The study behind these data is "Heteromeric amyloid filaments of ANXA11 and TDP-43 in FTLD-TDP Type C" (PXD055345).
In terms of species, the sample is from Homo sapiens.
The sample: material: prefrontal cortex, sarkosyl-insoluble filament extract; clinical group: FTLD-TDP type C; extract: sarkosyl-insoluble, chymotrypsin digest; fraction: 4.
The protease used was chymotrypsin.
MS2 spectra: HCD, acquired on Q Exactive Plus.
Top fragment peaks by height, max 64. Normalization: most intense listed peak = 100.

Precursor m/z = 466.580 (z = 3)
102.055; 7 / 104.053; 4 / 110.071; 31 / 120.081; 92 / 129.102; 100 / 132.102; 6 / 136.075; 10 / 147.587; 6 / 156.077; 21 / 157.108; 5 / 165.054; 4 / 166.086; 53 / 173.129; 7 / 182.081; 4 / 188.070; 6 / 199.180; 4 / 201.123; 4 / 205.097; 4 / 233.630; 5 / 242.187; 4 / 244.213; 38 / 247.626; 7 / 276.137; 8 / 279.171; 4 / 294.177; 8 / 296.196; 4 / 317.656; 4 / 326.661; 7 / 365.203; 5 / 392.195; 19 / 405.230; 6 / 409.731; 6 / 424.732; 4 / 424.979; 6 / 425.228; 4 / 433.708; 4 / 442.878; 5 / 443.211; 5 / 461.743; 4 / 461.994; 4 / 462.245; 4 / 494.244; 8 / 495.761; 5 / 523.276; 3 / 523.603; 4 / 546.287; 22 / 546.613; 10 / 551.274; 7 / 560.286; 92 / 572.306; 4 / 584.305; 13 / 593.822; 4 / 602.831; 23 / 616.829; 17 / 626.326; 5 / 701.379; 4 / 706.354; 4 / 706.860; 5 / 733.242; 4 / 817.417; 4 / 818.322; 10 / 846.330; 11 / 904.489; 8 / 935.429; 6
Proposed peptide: RHAEPSRVGELF, probability 99%
Modifications: none; Calculated monoisotopic mass: 1396.7211 Da; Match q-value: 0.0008; Protein: Alpha-internexin (INA, Q16352); Peptide ends: one end was not made by the enzyme; Residues the ladder does not order: R1-H2, P5-G9
Labelled peaks:
102.055; 7 imm(E) / 104.053; 4 unassigned / 110.071; 31 imm(H) / 120.081; 92 imm(F) / 129.102; 100 unassigned / 132.102; 6 unassigned / 136.075; 10 unassigned / 147.587; 6 b(2)++ / 156.077; 21 unassigned / 157.108; 5 unassigned / 165.054; 4 unassigned / 166.086; 53 y(1) / 173.129; 7 unassigned / 182.081; 4 unassigned / 188.070; 6 unassigned / 199.180; 4 unassigned / 201.123; 4 unassigned / 205.097; 4 unassigned / 233.630; 5 unassigned / 242.187; 4 unassigned / 244.213; 38 unassigned / 247.626; 7 b(4)++ / 276.137; 8 unassigned / 279.171; 4 y(2) / 294.177; 8 unassigned / 296.196; 4 unassigned / 317.656; 4 unassigned / 326.661; 7 unassigned / 365.203; 5 b(3) / 392.195; 19 unassigned / 405.230; 6 unassigned / 409.731; 6 unassigned / 424.732; 4 unassigned / 424.979; 6 unassigned / 425.228; 4 unassigned / 433.708; 4 unassigned / 442.878; 5 unassigned / 443.211; 5 unassigned / 461.743; 4 unassigned / 461.994; 4 unassigned / 462.245; 4 unassigned / 494.244; 8 b(4) / 495.761; 5 b(9)++ / 523.276; 3 unassigned / 523.603; 4 unassigned / 546.287; 22 y(5)-H2O / 546.613; 10 unassigned / 551.274; 7 b(10)-H2O++ / 560.286; 92 b(10)++ / 572.306; 4 unassigned / 584.305; 13 unassigned / 593.822; 4 unassigned / 602.831; 23 unassigned / 616.829; 17 b(11)++ / 626.326; 5 int PSRVGE / 701.379; 4 unassigned / 706.354; 4 unassigned / 706.860; 5 unassigned / 733.242; 4 unassigned / 817.417; 4 b(7)-NH3 / 818.322; 10 unassigned / 846.330; 11 unassigned / 904.489; 8 y(8) / 935.429; 6 unassigned